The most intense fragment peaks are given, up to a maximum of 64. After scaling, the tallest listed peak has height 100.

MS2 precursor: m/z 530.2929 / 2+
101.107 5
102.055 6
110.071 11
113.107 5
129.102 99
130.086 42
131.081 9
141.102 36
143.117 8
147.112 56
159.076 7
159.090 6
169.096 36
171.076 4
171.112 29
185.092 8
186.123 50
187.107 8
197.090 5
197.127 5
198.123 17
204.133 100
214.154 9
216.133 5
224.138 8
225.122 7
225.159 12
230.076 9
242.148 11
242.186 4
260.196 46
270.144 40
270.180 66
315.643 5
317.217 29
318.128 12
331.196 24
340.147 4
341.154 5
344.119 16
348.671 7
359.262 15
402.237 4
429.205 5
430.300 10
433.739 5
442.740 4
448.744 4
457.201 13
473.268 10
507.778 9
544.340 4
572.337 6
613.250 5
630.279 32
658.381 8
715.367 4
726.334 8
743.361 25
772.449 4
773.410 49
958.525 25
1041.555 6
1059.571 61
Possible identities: {"TK[Carbamidomethyl]DNNLLGK": "90%"}
Mass error: -0.7 ppm; Matched intensity: 58%; Backbone bonds with an ion: 8 of 8; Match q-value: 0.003; Observed mass: 1058.571 Da
Interpreted peaks: 101.107 Imm-K, 129.102 y1-H2O, 130.086 y1-NH3, 147.112 y1, 186.123 y2-H2O, 187.107 y2-NH3, 204.133 y2, 270.144 b2-NH3, 315.643 b5²⁺, 317.217 y3, 344.119 internal-DNN, 430.300 y4, 457.201 internal-DNNL, 544.340 y5, 613.250 b5-NH3, 630.279 b5, 658.381 y6, 715.367 a6, 726.334 b6-NH3, 743.361 b6, 773.410 y7, 958.525 y8, 1059.571 precursor

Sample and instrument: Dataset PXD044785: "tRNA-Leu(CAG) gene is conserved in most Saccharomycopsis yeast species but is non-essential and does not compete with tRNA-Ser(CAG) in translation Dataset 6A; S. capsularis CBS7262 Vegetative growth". This one is from Saccharomycopsis capsularis. Recorded for this sample: strain: CBS7262; material: cells; time: vegetative growth, 3 days; medium: YPD agar. Protease used: trypsin. These spectra were measured on Q Exactive. Where isotope peaks gave a fragment's charge, it was converted to its singly charged m/z.